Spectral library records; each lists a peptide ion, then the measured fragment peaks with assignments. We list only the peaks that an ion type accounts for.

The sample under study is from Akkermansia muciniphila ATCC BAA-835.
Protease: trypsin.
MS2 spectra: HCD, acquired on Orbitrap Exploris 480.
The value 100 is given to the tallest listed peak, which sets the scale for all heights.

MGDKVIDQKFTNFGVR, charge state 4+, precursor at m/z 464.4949
101.071(6%) immonium Q
104.053(100%) immonium M
120.081(63%) immonium F
175.119(20%) y1
239.643(5%) y4^2
244.093(7%) internal DQ
244.129(6%) internal DK
274.187(8%) y2
301.150(9%) internal GDK
331.209(66%) y3
357.179(4%) internal IDQ
400.219(26%) internal GDKV
432.193(5%) b4
476.262(4%) y8-17^2
478.277(51%) y4
484.769(11%) y8^2
517.960(5%) y13^3
531.264(15%) b5
539.793(20%) y9-18^2
540.289(32%) y9-17^2
548.799(11%) y9^2
575.308(22%) y15^3
592.319(25%) y5
597.804(7%) y10-17^2
606.312(19%) y10^2
623.317(4%) b11-18^2
632.330(6%) b11^2
654.346(6%) y11-17^2
662.855(27%) y11^2
676.340(7%) y6-17
693.368(48%) y6
703.877(5%) y12-17^2
712.387(16%) y12^2
759.373(5%) b7
776.437(4%) y13^2
822.424(4%) y7-18
823.416(8%) y7-17
840.437(59%) y7
968.536(12%) y8
Confidence in the match: firm

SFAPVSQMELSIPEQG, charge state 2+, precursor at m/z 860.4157
101.071(7%) immonium Q
102.055(4%) immonium E
120.081(9%) immonium F
169.134(6%) internal PV-28
186.088(15%) y2-18
187.071(13%) y2-17
197.129(3%) internal PV
199.108(10%) internal PE-28
204.098(32%) y2
207.112(5%) a2
227.103(20%) internal PE
235.108(6%) b2
306.146(3%) b3
315.130(4%) y3-18
333.141(4%) y3
355.161(29%) internal PEQ
412.220(6%) internal PVSQ
413.166(11%) y4-17
430.194(100%) y4
502.259(4%) b5
543.272(11%) y5
672.300(12%) internal PVSQME
717.367(4%) b7
848.399(4%) b8
854.415(10%) y8-18
872.430(4%) y8
977.435(5%) b9
1090.529(4%) b10
1159.544(7%) b11-18
1272.609(4%) b12-18
Confidence in the match: firm

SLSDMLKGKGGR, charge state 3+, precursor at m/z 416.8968
104.053(10%) immonium M
173.128(100%) a2
175.071(1%) internal SD-28
175.118(7%) y1
201.123(18%) b2
203.066(3%) internal SD
217.137(2%) internal ML-28
229.130(1%) y5-17^2
242.186(2%) internal LK
245.129(1%) internal ML
270.146(3%) b3-18
288.156(3%) b3
289.161(5%) y3
301.690(5%) y6^2
334.107(11%) internal SDM
358.232(5%) y7^2
410.892(2%) p-18^3
423.753(16%) y8^2
447.192(2%) internal LSDM
457.257(1%) y5-17
474.279(29%) y5
481.266(9%) y9^2
515.778(3%) y10-18^2
516.269(2%) y10-17^2
524.782(69%) y10^2
581.323(4%) y11^2
602.373(21%) y6
715.457(7%) y7
846.505(2%) y8
Confidence in the match: firm

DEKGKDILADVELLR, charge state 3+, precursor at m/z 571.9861
102.055(3%) immonium E
157.133(5%) internal LA-28
175.119(15%) y1
185.129(4%) internal LA
199.181(3%) internal IL-28
201.124(5%) internal DI-28
217.082(15%) a2
227.176(3%) internal IL
229.119(4%) internal DI
245.077(8%) b2
288.203(5%) y2
315.204(3%) y5^2
337.160(5%) b6^2
393.703(11%) b7^2
401.286(21%) y3
450.245(5%) b8^2
485.765(6%) b9^2
512.314(3%) y4-18
513.300(3%) y4-17
530.329(53%) y4
543.274(16%) b10^2
558.288(4%) b5
629.399(41%) y5
671.385(9%) y12^2
673.315(12%) b6
735.437(14%) y13^2
744.427(75%) y6
768.390(3%) b7-18
786.399(21%) b7
815.463(100%) y7
899.477(6%) b8
928.548(18%) y8
970.524(3%) b9
1156.657(3%) y10
Confidence in the match: firm